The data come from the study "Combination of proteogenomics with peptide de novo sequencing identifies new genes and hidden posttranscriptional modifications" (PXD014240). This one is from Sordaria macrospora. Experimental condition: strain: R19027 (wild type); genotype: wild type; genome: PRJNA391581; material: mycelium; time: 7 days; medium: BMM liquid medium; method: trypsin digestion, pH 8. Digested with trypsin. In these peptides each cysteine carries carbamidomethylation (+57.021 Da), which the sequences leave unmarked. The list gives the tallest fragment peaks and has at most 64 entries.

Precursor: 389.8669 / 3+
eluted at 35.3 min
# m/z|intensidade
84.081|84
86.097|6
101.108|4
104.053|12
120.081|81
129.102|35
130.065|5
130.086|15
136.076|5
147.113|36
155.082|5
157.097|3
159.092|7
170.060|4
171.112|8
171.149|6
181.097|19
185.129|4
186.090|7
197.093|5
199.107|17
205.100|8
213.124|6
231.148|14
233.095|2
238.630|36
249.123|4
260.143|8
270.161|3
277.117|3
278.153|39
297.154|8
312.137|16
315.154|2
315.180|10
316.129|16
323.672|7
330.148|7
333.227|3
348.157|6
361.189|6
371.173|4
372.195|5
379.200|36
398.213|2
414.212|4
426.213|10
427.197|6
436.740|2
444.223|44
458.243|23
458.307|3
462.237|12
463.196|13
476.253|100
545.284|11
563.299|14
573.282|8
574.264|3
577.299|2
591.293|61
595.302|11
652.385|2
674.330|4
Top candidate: KWEFTPTMK
Estimated probability: 0.99
Other contenders: none found
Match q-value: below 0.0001
Taxon: Sordaria macrospora
Measured neutral mass: 1166.579 Da
Labelled peaks:
* 84.081 = imm(K-NH3)
* 101.108 = a1
* 104.053 = imm(M)
* 120.081 = imm(F)
* 129.102 = y1-H2O
* 130.086 = y1-NH3
* 147.113 = y1
* 159.092 = imm(W)
* 171.112 = int TP-CO
* 181.097 = y3-H2O^2+
* 199.107 = int TP
* 205.100 = int TM-CO
* 233.095 = int TM
* 238.630 = y4^2+
* 249.123 = int FT
* 260.143 = y2-H2O
* 277.117 = int EF
* 278.153 = y2
* 312.137 = int PTM-H2O
* 315.180 = b2
* 316.129 = int WE
* 330.148 = int PTM
* 361.189 = y3-H2O
* 379.200 = y3
* 426.213 = b3-H2O
* 427.197 = b3-NH3
* 444.223 = b3
* 458.243 = y4-H2O
* 463.196 = int WEF
* 476.253 = y4
* 563.299 = a4
* 573.282 = b4-H2O
* 574.264 = b4-NH3
* 577.299 = y5
* 591.293 = b4
* 674.330 = b5-H2O